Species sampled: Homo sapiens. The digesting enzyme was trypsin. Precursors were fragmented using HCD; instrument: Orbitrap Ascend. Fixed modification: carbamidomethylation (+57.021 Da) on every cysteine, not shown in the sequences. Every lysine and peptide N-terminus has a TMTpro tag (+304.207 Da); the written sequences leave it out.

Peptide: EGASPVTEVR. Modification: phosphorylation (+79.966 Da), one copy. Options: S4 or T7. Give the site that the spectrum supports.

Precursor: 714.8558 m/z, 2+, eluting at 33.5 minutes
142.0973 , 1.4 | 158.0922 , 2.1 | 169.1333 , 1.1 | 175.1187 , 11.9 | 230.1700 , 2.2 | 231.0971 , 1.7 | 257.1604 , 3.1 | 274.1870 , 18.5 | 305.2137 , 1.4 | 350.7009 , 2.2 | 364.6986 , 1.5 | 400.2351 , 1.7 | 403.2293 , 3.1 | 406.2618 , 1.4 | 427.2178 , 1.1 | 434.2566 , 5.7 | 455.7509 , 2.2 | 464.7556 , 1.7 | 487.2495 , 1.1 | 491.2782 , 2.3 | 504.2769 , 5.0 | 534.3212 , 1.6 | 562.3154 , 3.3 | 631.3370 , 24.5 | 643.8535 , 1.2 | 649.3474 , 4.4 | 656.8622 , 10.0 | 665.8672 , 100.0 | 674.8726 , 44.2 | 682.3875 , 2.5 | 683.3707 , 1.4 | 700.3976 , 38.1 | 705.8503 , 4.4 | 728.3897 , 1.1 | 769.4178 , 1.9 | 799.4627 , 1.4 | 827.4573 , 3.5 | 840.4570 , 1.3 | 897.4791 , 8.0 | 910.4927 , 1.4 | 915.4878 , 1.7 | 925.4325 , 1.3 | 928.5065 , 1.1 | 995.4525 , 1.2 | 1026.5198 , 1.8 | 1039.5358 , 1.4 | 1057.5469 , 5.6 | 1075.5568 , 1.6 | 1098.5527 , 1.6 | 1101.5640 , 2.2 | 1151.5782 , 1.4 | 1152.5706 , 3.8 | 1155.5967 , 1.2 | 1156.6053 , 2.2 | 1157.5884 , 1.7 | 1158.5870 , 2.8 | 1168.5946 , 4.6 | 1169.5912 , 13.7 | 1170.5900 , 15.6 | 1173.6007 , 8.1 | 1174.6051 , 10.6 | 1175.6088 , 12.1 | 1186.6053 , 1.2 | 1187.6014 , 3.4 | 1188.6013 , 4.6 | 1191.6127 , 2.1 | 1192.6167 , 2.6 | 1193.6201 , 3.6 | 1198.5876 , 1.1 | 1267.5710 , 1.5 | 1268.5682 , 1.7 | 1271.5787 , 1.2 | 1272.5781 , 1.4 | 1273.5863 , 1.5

Looking at y6++ at 350.7009, y4 at 504.2769 and y6 at 700.3976, the match is with S4, not with T7. The site is S4: EGAS[+79.9663]PVTEVR.

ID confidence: 0.99
Peak assignments: 158.09: y1-NH3; 175.12: y1; 231.10: int TE; 257.16: y2-NH3; 274.19: y2; 305.21: whole tag; 350.70: y6++; 403.23: y3; 406.26: a1; 427.22: int PVTE; 434.26: b1; 487.25: y4-NH3; 491.28: b2; 504.28: y4; 534.32: a3; 562.32: b3; 631.34: b4-H3PO4; 665.87: precursor-H3PO4++; 682.39: y6-H2O; 683.37: y6-NH3; 700.40: y6; 705.85: precursor-H2O++; 728.39: b5-H3PO4; 769.42: y7-H3PO4; 827.46: b6-H3PO4; 840.46: y8-H3PO4; 897.48: y9-H3PO4; 925.43: b6; 928.51: b7-H3PO4; 995.45: y9; 1057.55: b8-H3PO4; 1156.61: b9-H3PO4